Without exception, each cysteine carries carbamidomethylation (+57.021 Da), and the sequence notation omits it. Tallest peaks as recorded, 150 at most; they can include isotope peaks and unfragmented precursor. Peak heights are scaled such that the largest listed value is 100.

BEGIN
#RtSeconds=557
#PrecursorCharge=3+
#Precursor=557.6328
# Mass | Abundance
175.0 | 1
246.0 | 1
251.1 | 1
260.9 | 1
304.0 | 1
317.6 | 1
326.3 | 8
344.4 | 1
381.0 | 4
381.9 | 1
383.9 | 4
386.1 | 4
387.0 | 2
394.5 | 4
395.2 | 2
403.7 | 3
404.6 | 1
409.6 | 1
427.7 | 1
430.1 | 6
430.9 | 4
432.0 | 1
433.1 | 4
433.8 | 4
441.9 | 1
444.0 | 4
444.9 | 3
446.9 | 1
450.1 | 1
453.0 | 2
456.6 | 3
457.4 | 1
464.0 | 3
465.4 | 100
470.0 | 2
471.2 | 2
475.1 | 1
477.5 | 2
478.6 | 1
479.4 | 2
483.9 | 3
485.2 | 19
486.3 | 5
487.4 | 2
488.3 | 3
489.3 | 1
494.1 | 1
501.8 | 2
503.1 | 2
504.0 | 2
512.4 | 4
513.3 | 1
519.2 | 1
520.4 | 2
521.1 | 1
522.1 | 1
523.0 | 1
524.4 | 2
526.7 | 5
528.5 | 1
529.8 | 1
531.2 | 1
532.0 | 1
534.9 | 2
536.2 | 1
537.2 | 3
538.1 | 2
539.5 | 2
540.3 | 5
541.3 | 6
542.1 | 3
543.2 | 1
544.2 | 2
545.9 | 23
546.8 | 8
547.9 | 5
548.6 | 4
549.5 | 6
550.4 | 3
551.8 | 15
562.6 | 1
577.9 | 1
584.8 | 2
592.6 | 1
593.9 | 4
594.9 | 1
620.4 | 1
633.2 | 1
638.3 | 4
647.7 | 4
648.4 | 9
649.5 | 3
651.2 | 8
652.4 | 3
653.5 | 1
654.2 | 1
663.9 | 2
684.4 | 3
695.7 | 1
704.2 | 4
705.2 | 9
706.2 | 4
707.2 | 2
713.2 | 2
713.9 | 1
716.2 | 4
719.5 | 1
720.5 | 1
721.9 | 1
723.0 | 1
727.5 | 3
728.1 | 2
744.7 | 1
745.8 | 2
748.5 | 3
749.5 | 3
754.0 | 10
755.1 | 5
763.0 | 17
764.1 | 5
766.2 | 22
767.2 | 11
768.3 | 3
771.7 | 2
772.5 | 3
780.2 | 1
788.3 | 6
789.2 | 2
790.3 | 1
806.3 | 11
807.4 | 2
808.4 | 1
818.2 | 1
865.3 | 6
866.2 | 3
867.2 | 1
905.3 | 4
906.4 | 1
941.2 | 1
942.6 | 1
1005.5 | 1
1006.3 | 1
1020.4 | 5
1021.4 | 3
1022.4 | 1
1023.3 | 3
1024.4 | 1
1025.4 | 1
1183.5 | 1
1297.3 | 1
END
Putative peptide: RTQVYGTVDYNKVK (almost certain)
Elemental formula: C74H119N21O23
Calculated monoisotopic mass: 1669.8788 Da
Bonds covered: 9 of 13
Neutral mass: 1669.877 Da
Order taken from the database: R1-Q3, N11-V13
Peaks accounted for:
y5++: 326.3
b3: 386.1
b7++: 403.7
y7++: 433.1
y4-NH3: 471.2
b4: 485.2
b4 isotope: 486.3
y4: 488.3
y4 isotope: 489.3
precursor-H2O+++: 551.8
b5: 648.4
b5 isotope: 649.5
y5: 651.2
b6: 705.2
b6 isotope: 706.2
b13-H2O++: 754.0
b13++: 763.0
y6: 766.2
y6 isotope: 767.2
b7-H2O: 788.3
b7: 806.3
b7 isotope: 807.4
y7: 865.3
y7 isotope: 866.2
b8: 905.3
b8 isotope: 906.4
b9: 1020.4
b9 isotope: 1021.4

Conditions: Microbial isolates from water of two industrial radionuclide storage pools were cultured and identified by tandem mass spectrometry proteotyping (phylopeptidomics). Each isolate proteome was analysed to determine its taxonomy, with no experimental comparison between conditions. The protein sample was treated with trypsin for digestion. MS used: LTQ Orbitrap. Fragment m/z values are accurate only to about 0.5.